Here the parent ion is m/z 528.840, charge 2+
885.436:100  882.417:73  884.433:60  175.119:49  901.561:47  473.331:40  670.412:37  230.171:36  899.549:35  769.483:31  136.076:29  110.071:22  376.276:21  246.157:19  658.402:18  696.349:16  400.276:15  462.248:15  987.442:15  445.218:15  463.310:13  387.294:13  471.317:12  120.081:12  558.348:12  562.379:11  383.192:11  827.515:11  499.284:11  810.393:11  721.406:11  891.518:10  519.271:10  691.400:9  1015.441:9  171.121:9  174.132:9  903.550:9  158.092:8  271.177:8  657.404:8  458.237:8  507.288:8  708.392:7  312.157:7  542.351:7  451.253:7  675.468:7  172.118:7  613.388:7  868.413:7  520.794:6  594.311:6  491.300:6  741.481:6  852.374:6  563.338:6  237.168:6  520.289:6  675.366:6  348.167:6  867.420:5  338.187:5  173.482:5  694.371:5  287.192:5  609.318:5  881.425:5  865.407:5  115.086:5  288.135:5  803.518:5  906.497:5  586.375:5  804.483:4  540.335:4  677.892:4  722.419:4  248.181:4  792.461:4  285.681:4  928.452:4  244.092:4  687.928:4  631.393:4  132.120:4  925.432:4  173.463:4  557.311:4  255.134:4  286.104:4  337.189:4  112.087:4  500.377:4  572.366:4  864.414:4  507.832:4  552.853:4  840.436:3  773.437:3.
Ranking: {"[TMT6plex]-GLAAAGVLR": 0.99}
Modified residues: a TMT 6/10/11-plex tag on the N-terminus | Formula: C44[13C]4H86N13[15N]O12 | Theoretical neutral mass: 1055.6654 Da | Explained intensity: 20% | Cleavages seen: 8 of 8 | Protein: Uncharacterized protein (CHLRE_16g678808v5, A0A2K3CU23) | Position in protein: 275-283 | Taxon: Chlamydomonas reinhardtii | Residues whose order the peaks leave open: none
Annotated peaks: 112.087 [Imm-R-NH3], 158.092 [y1-NH3], 175.119 [y1], 230.171 [tag ion], 271.177 [y2-NH3], 287.192 [b1], 400.276 [b2], 471.317 [b3], 542.351 [b4], 586.375 [y6], 613.388 [b5], 657.404 [y7], 670.412 [b6], 741.481 [a7], 769.483 [b7]

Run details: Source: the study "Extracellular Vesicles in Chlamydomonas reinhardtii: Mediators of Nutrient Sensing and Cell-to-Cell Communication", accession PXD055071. Sample: Chlamydomonas reinhardtii. Sample details: material: extracellular vesicles from culture medium. The digestion used trypsin. Fragmentation was carried out by HCD, with Orbitrap Fusion as the instrument.